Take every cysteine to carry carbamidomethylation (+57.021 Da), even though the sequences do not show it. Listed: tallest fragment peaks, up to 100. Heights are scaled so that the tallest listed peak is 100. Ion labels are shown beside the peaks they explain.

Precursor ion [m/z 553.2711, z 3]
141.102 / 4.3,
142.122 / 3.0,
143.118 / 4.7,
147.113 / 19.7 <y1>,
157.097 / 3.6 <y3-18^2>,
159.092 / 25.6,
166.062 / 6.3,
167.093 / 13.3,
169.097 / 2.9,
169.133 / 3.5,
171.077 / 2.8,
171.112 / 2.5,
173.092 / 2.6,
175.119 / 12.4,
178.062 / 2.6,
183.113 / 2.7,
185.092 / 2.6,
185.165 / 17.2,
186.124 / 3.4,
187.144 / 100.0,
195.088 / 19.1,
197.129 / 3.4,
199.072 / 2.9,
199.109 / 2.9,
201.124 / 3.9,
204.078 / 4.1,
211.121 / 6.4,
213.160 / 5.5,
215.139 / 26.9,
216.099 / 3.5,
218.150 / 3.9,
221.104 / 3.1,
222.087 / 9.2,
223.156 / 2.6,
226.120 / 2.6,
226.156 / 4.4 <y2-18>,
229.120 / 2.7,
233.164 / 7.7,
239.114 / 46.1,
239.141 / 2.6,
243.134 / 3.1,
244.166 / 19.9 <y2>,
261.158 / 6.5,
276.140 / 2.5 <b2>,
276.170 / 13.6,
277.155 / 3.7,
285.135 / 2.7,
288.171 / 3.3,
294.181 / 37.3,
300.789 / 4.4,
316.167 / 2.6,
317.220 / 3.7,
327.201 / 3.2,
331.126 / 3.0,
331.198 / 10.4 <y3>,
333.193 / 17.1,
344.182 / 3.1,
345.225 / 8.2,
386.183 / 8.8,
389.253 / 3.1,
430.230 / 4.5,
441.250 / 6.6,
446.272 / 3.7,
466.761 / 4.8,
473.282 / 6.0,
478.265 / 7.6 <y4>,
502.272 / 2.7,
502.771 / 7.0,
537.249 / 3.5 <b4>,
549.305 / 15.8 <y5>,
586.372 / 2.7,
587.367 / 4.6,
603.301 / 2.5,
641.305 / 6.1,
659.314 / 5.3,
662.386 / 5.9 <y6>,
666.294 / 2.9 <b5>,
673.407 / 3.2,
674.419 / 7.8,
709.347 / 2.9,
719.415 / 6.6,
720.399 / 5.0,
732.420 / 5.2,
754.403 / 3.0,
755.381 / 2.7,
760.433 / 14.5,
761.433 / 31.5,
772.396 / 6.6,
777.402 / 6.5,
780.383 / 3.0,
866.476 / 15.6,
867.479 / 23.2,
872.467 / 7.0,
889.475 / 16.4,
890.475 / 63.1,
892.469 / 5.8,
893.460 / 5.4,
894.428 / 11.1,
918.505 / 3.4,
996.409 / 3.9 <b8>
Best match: M(ox)KNFETNDLAFSPK
Conf.: probable, 90%
Modified residues: oxidation on M1 | Formula: C73H112N18O24S | Calculated monoisotopic mass: 1656.7818 Da | Bonds covered: 9 of 13 | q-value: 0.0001 | Protein: 2-Hydroxyacid oxidase 1 (Hao1, B0BNF9) | Residues: 183-196 | Protein's organism: Rattus norvegicus | Observed mass: 1656.791 Da

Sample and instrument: The analysed material came from Rattus norvegicus. Conditions of this sample: strain: Sprague-Dawley; material: liver; treatment: disulfiram; dose: 100 mg/kg body weight; medium: standard diet; time: 12 weeks. Enzymatic digestion was performed using trypsin. Instrument: Q Exactive (fragmentation by HCD).